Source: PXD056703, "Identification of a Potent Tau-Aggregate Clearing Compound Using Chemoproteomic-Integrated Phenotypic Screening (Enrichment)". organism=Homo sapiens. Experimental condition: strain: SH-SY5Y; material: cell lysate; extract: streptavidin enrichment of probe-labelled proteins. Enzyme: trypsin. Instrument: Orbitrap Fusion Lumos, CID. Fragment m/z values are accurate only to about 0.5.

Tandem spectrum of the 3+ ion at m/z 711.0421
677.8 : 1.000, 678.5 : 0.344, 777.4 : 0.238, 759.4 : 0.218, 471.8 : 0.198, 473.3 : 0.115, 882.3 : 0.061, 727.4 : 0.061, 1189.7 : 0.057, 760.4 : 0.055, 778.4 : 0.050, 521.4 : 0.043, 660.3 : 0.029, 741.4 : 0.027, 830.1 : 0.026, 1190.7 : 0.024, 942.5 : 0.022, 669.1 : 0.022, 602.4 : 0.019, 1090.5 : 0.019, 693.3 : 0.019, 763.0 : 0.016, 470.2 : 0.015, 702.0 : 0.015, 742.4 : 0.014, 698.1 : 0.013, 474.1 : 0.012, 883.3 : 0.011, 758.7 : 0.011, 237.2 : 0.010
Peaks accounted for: y10(2+) at 677.8, b7 at 777.4, b7-18 at 759.4, y6(2+) at 471.8, y2 at 473.3, y11(2+) at 727.4, b11 at 1189.7, b7 13C at 778.4, y7(2+) at 521.4, b6-18 at 660.3, b15(2+) at 830.1, b11 13C at 1190.7, y6 at 942.5, b10 at 1090.5
First choice: TITYQAVPSEVPNEEPK[TMT6plex] - good, 90%
Mods: a TMT 6/10/11-plex tag on K17 | Molecular formula: C92[13C]4H152N21[15N]O32 | Theoretical neutral mass: 2130.1048 Da | Precursor error: -0.1 ppm | Share of listed intensity explained: 76% | Cleavages seen: 5 of 16 | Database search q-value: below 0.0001 | Source protein: Eukaryotic translation initiation factor 2A (EIF2A, Q9BY44) | Residues: 425-441 | Precursor neutral mass: 2130.104 Da